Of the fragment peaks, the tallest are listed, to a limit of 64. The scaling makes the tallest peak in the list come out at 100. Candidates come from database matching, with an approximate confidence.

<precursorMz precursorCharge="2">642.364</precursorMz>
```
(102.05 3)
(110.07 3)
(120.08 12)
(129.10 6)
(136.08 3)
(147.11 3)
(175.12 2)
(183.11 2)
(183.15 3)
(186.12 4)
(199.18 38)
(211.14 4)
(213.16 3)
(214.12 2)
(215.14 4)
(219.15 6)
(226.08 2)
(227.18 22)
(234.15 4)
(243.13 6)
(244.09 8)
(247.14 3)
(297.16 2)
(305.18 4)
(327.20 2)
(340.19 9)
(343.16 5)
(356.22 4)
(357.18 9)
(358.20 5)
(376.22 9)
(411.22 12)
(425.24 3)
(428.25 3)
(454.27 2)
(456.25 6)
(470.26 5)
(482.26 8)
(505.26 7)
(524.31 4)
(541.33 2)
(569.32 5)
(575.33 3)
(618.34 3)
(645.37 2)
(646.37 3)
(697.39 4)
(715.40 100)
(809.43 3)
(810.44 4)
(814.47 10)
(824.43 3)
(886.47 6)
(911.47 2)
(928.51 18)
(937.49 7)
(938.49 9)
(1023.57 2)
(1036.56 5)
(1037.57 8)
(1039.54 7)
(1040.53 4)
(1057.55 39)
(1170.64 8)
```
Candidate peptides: {"ILENVPLEAASK": "very high, 99%"}
Chemical formula: C57H98N14O19
Theoretical neutral mass: 1282.7133 Da
Share of listed intensity explained: 77%
Backbone bonds with an ion: 11 of 11
Protein: Tetratricopeptide repeat-containing protein (TGME49_223710, A0A125YL51)
Location: 754-765
Measured neutral mass: 1282.713 Da
Stretches of unproven order: none
Peak assignments: 715.40: y7, 1057.55: y10, 199.18: a2, 227.18: b2, 928.51: y9, 411.22: internal PLEA, 814.47: y8, 357.18: internal LEN, 376.22: y4, 340.19: internal PLE, 244.09: internal EN, 1170.64: y11, 482.26: internal PLEAA, 1039.54: y10-H2O, 505.26: y5, 456.25: y9-NH3 2+, 243.13: internal LE, 129.10: y1-H2O, 470.26: b4, 343.16: internal ENV, 358.20: y7 2+, 305.18: y3, 186.12: internal NV-CO, 697.39: y7-H2O, 211.14: internal PL, 215.14: internal LE-CO, 1040.53: y10-NH3, 234.15: y2, 356.22: b3, 147.11: y1, 183.15: internal PL-CO, 618.34: y6, 102.05: imm. E, 214.12: internal NV, 226.08: internal EN-H2O

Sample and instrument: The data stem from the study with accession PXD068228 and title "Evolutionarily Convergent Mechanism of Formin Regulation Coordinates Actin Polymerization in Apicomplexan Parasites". This one is from Toxoplasma gondii ME49. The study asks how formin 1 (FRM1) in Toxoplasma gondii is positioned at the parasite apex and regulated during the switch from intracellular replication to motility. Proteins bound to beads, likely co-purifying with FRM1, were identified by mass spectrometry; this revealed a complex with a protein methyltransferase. Recorded for this sample: strain: ME49; extract: in-gel tryptic digest. For digestion, trypsin was used. MS instrument: Orbitrap Eclipse.